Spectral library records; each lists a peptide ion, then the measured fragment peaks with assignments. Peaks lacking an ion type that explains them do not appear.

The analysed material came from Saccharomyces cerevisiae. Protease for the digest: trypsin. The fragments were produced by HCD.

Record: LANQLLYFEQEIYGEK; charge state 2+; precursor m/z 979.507
120.0815=36 F immonium;
129.1024=45 y1-H2O;
130.0867=28 y1-NH3;
147.1138=49 y1;
185.1292=27 b2;
314.1466=22 int ANQ;
427.2338=42 b4;
496.2387=54 y4;
522.3074=25 b5-H2O;
523.2958=25 b5-NH3;
540.3181=31 b5;
609.3292=24 y5;
866.4351=33 y7;
995.4641=31 y8;
1142.5406=68 y9;
1305.6055=100 y10;
1418.6910=70 y11
Estimated confidence: 99%

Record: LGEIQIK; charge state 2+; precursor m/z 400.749
101.0710=21 Q immonium;
102.0557=11 E immonium;
129.1028=43 y1-H2O;
130.0867=23 y1-NH3;
143.1188=14 a2;
147.1134=51 y1;
171.1142=21 b2;
242.1866=12 y2-H2O;
260.1981=100 y2;
300.1579=17 b3;
370.2484=7 y3-H2O;
428.2156=18 int GEIQ;
501.3424=16 y4;
541.3005=9 b5;
630.3915=13 y5;
687.4066=82 y6
Estimated confidence: 98%

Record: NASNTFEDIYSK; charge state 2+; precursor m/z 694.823
120.0810=11 F immonium;
129.1026=31 y1-H2O;
130.0868=11 y1-NH3;
136.0761=19 Y immonium;
147.1134=25 y1;
158.0931=100 a2;
169.0611=12 b2-NH3;
186.0883=71 b2;
234.1470=37 y2;
255.1085=11 b3-H2O;
273.1198=10 b3;
397.2110=40 y3;
510.2986=17 y4;
625.3192=20 y5;
754.3661=23 y6;
901.4345=31 y7;
1002.4790=26 y8;
1116.5221=21 y9;
1203.5614=43 y10
Estimated confidence: 99%